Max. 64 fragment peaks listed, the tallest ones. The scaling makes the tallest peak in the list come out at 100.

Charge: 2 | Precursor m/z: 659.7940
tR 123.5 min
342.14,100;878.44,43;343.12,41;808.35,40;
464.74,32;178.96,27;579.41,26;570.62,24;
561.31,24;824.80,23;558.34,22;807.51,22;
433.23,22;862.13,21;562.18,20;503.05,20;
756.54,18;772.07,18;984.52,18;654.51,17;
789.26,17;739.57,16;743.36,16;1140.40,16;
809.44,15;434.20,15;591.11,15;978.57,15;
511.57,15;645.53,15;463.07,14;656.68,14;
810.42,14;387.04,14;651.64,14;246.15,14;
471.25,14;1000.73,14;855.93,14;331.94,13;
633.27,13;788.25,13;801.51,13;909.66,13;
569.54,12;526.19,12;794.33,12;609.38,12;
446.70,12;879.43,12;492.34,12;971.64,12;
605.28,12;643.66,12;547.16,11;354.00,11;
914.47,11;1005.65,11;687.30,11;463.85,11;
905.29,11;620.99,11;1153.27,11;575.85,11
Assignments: 178.96 is y1, 342.14 is y2, 579.41 is b5, 807.51 is b7, 878.44 is b8, 561.31 is b5-H2O, 246.15 is a2, 879.43 is b8 iso1
Possible identities:
* C[+57.0215]IFSAIDAVYC[+57.0215], secure
Elemental formula: C58H87N13O18S2 | Monoisotopic mass: 1317.5733 Da | Precursor error: +0.1 ppm | Intensity explained: 23% | Bond coverage: 5 of 10 | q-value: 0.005 | From protein: THO complex subunit 2 (THOC2, Q8NI27) | Protein positions: 986-996 | Cleavage: one end was not made by the enzyme | Residues the ladder does not order: C1-A5, I6-D7

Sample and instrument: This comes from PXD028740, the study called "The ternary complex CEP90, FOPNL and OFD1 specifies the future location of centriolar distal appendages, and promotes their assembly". Taxon: Homo sapiens. Sample conditions: strain: HEK293 Flp-In T-REx; material: centrosome-nucleus complexes; extract: streptavidin pull-down (BioID). The protease used was trypsin. Spectra were acquired by CID fragmentation; the instrument was Orbitrap Fusion. Fragments were measured at unit resolution, so match them within 0.5 m/z.